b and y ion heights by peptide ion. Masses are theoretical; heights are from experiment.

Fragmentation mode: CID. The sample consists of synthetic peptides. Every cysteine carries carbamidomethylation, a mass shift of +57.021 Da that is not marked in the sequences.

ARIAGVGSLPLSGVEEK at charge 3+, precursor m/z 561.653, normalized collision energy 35
171.118|2 <b3^2>
203.103|1 <y3^2>
228.146|6 <b2>
235.148|4 <b5^2>
252.637|2 <y4^2>
276.155|29 <y2>
281.148|1 <y5^2>
313.193|10 <b7^2>
341.230|18 <b3>
356.709|77 <b8^2>
381.206|10 <y7^2>
405.198|255 <y3>
412.267|16 <b4>
413.251|405 <b9^2>
429.732|817 <y8^2>
461.777|56 <b10^2>
469.288|13 <b5>
486.274|58 <y9^2>
504.266|69 <y4>
518.319|67 <b11^2>
529.790|20 <y10^2>
561.835|2 <b12^2>
568.357|19 <b6>
625.378|18 <b7>
636.346|43 <y13^2>
639.880|44 <b14^2>
648.320|101 <y6>
671.864|10 <y14^2>
704.401|42 <b15^2>
712.410|138 <b8>
728.406|11 <y15^2>
761.404|39 <y7>
768.923|49 <b16^2>
806.457|1 <y16^2>
825.494|363 <b9>
858.457|1000 <y8>
922.547|1 <b10>
971.541|6 <y9>
1035.631|1 <b11>
1058.573|2 <y10>
1115.594|1 <y11>
1179.684|1 <b13>

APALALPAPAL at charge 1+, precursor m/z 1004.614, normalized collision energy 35
300.192|223 <y3>
353.218|158 <b4>
371.229|19 <y4>
424.255|231 <b5>
468.282|920 <y5>
537.340|1000 <b6>
581.366|261 <y6>
634.392|136 <b7>
652.403|35 <y7>
705.429|938 <b8>
765.487|41 <y8>
802.482|42 <b9>
836.524|25 <y9>
873.519|455 <b10>
933.577|15 <y10>

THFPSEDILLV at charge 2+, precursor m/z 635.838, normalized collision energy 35
231.170|55 <y2>
239.114|4 <b2>
344.254|14 <y3>
386.182|6 <b3>
407.672|5 <b7^2>
457.338|4 <y4>
464.214|23 <b8^2>
520.756|350 <b9^2>
570.267|16 <b5>
577.298|1000 <b10^2>
585.314|16 <y10^2>
699.310|13 <b6>
701.408|1 <y6>
788.440|1 <y7>
814.337|8 <b7>
885.493|7 <y8>
927.421|69 <b8>
1032.561|5 <y9>
1040.505|246 <b9>
1153.589|19 <b10>

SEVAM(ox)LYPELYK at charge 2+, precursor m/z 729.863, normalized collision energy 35
217.082|46 <b2>
310.176|73 <y2>
316.150|97 <b3>
387.187|59 <b4>
423.260|43 <y3>
463.255|2 <y7^2>
534.223|78 <b5>
552.303|29 <y4>
572.291|107 <y9^2>
621.826|342 <y10^2>
647.307|257 <b6>
649.356|1000 <y5>
686.347|11 <y11^2>
810.370|379 <b7>
812.419|770 <y6>
907.423|16 <b8>
925.503|353 <y7>
1036.466|29 <b9>
1072.538|258 <y8>
1143.575|281 <y9>
1149.550|102 <b10>
1242.644|53 <y10>
1312.613|65 <b11>

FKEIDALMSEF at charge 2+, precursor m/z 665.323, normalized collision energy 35
276.171|76 <b2>
295.129|76 <y2>
317.166|9 <b5^2>
382.161|220 <y3>
405.213|39 <b3>
409.226|3 <b7^2>
474.747|32 <b8^2>
513.201|506 <y4>
518.263|386 <b9^2>
518.297|386 <b4>
582.784|363 <b10^2>
591.789|17 <y10^2>
626.285|279 <y5>
633.324|301 <b5>
697.323|109 <y6>
704.361|316 <b6>
812.349|196 <y7>
817.445|985 <b7>
925.434|32 <y8>
948.486|1000 <b8>
1035.518|264 <b9>
1054.476|102 <y9>
1164.561|377 <b10>
1182.571|15 <y10>

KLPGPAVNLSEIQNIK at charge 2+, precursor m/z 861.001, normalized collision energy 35
242.186|1 <b2>
260.197|1 <y2>
339.239|1 <b3>
374.240|10 <y3>
389.235|1 <b8^2>
396.261|3 <b4>
489.293|1 <b10^2>
493.313|1 <b5>
502.298|14 <y4>
553.814|2 <b11^2>
564.350|2 <b6>
579.330|1 <y10^2>
615.382|24 <y5>
663.375|47 <y12^2>
663.419|47 <b7>
674.385|5 <b13^2>
691.886|10 <y13^2>
740.412|1000 <y14^2>
744.425|11 <y6>
777.462|3 <b8>
796.954|189 <y15^2>
831.457|40 <y7>
890.546|7 <b9>
944.541|16 <y8>
977.578|5 <b10>
1058.584|51 <y9>
1106.620|22 <b11>
1157.652|20 <y10>
1219.704|13 <b12>
1228.690|3 <y11>
1325.742|16 <y12>
1347.763|10 <b13>
1382.764|8 <y13>
1461.806|7 <b14>
1479.817|31 <y14>
1574.890|4 <b15>
1592.901|1 <y15>

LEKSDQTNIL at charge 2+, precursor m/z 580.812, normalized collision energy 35
243.134|79 <b2>
245.186|82 <y2>
351.177|1 <b6^2>
359.229|18 <y3>
371.229|79 <b3>
458.722|158 <b8^2>
460.277|99 <y4>
515.264|1000 <b9^2>
524.269|13 <y9^2>
573.288|82 <b5>
588.335|15 <y5>
701.346|147 <b6>
703.362|12 <y6>
790.394|52 <y7>
802.394|89 <b7>
916.437|268 <b8>
918.489|165 <y8>
1029.521|72 <b9>
1047.532|10 <y9>

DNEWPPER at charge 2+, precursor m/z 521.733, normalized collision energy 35
175.119|19 <y1>
230.077|81 <b2>
249.637|13 <y4^2>
304.162|6 <y2>
359.120|224 <b3>
401.214|55 <y3>
407.198|33 <y6^2>
464.220|23 <y7^2>
498.267|1000 <y4>
545.199|421 <b4>
642.252|33 <b5>
684.346|191 <y5>
739.305|7 <b6>
813.389|56 <y6>
868.347|26 <b7>

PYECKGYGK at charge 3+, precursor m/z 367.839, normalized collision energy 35
147.113|97 <y1>
184.102|26 <y3^2>
204.134|116 <y2>
212.613|64 <y4^2>
261.123|246 <b2>
276.661|52 <y5^2>
356.676|1000 <y6^2>
367.198|12 <y3>
368.160|1 <b6^2>
390.166|263 <b3>
421.197|316 <y7^2>
424.219|453 <y4>
478.203|108 <b8^2>
502.729|781 <y8^2>
550.197|79 <b4>
552.314|56 <y5>
678.292|37 <b5>
712.345|58 <y6>
735.313|9 <b6>
841.387|7 <y7>